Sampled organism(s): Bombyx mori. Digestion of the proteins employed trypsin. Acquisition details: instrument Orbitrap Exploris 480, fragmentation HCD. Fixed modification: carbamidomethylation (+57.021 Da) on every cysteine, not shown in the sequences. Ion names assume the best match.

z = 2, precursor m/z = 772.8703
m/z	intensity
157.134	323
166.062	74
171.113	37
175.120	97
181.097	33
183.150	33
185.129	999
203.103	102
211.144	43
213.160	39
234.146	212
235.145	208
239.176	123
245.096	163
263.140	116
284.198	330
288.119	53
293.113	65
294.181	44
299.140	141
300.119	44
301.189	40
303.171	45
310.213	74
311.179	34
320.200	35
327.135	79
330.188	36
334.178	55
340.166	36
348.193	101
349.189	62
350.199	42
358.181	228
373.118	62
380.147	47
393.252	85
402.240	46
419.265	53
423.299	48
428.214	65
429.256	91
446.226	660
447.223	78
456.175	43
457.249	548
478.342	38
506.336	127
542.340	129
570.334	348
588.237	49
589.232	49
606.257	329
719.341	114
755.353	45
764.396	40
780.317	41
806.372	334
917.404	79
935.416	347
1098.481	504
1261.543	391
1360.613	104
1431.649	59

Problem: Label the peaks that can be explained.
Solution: [(185.129, "b2"), (446.226, "y4"), (1098.481, "y9"), (1261.543, "y10"), (935.416, "y8"), (806.372, "y7"), (284.198, "b3"), (606.257, "y5"), (157.134, "a2"), (234.146, "y2"), (235.145, "VY-CO internal"), (299.140, "YY-CO internal"), (263.140, "VY internal"), (719.341, "y6"), (1360.613, "y11"), (429.256, "b4-H2O"), (327.135, "YY internal"), (917.404, "y8-H2O"), (428.214, "y4-H2O"), (293.113, "YE internal"), (373.118, "CPD internal"), (1431.649, "y12"), (334.178, "AVY internal"), (589.232, "y5-NH3"), (380.147, "YES internal"), (300.119, "PDS internal"), (456.175, "YYE internal"), (171.113, "AV internal")]

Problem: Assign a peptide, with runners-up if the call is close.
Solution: IAVYYESLCPDSK
Assignment confidence: confident